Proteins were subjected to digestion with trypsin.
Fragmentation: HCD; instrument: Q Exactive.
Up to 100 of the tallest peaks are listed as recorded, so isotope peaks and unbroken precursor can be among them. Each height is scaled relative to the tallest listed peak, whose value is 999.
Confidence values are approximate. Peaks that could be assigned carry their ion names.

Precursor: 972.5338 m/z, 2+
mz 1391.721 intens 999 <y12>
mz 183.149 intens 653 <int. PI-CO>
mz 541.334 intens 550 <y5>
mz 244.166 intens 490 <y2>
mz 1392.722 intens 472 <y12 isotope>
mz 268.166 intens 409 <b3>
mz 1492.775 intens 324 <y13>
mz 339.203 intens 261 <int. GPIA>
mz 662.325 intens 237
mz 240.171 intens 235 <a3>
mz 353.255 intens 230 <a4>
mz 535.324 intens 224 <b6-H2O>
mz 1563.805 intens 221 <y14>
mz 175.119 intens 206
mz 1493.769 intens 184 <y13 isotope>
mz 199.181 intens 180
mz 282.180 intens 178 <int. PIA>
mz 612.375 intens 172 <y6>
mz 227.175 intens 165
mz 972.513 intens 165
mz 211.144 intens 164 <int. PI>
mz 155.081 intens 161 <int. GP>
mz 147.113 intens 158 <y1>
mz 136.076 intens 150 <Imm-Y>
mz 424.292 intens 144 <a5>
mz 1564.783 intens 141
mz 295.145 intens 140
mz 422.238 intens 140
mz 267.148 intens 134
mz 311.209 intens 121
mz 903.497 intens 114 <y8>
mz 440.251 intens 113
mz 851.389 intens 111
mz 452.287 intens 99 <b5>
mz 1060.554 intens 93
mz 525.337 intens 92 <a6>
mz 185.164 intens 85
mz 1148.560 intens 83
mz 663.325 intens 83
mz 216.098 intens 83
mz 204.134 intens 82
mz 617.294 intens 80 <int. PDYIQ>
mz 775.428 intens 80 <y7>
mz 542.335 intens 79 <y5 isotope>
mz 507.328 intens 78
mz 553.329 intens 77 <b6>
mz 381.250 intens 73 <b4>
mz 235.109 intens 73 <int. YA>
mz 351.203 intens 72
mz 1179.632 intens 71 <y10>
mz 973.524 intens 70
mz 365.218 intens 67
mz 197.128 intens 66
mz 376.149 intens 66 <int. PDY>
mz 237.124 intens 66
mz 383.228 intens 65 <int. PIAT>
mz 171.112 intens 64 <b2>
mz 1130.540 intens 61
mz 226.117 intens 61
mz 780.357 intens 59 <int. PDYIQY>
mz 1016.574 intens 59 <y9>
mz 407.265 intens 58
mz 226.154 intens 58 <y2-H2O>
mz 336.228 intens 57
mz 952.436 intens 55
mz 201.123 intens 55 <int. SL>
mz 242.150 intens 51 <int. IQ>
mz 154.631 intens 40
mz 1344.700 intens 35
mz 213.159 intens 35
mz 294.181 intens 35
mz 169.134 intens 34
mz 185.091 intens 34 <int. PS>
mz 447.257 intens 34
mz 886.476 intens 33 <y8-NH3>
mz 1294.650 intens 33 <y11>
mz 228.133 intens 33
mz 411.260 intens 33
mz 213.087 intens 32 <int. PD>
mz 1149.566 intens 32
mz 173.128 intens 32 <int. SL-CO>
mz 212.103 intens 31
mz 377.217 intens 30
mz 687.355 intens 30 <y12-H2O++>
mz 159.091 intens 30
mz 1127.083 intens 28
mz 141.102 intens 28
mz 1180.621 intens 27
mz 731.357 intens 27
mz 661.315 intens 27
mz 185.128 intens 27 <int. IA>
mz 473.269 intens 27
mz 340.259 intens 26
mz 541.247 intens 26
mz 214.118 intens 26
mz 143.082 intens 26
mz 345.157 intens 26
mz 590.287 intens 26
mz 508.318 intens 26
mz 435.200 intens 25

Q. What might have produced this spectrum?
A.
- IGPIATPDYIQYAPSLPK	90%

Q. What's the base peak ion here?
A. m/z 1391.721 is assigned as y12, that is, the last 12 residues (PDYIQYAPSLPK), charge 1+.

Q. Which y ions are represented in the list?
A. y1, y2, y5, y6, y7, y8, y9, y10, y11, y12, y13 and y14.

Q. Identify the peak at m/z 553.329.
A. You are looking at b6 at m/z 553.329, which corresponds to the first 6 residues (IGPIAT), charge 1+.

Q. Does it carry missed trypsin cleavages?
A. Count: 0.